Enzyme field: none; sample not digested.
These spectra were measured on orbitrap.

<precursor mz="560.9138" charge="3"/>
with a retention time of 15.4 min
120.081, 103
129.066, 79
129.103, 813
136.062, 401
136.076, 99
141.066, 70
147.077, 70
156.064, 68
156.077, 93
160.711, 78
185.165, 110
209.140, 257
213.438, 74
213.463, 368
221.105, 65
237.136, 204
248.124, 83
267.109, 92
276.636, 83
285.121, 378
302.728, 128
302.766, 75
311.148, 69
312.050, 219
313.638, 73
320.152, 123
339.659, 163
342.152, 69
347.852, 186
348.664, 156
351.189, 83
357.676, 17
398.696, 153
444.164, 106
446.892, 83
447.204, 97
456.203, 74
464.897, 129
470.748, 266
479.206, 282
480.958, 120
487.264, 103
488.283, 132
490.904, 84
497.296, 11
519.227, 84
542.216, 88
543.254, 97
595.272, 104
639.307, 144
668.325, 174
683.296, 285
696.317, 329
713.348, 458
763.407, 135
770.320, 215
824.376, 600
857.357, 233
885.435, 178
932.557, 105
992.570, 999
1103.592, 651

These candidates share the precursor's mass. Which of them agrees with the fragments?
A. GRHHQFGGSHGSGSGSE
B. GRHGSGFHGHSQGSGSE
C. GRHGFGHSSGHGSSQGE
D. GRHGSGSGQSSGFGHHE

D, i.e. GRHGSGSGQSSGFGHHE.

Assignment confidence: very strong
Ion assignments: Imm-F = 120.081, b5++ = 248.124, y2-H2O = 267.109, b6++ = 276.636, y2 = 285.121, b7-H2O++ = 311.148, y5++ = 313.638, b7++ = 320.152, b8-H2O++ = 339.659, y6++ = 342.152, b8++ = 348.664, b3 = 351.189, b10-H2O++ = 447.204, b10++ = 456.203, y4 = 479.206, b12-H2O++ = 519.227, b7 = 639.307, a8 = 668.325, y6 = 683.296, b8 = 696.317, y7 = 770.320, b9 = 824.376, y8 = 857.357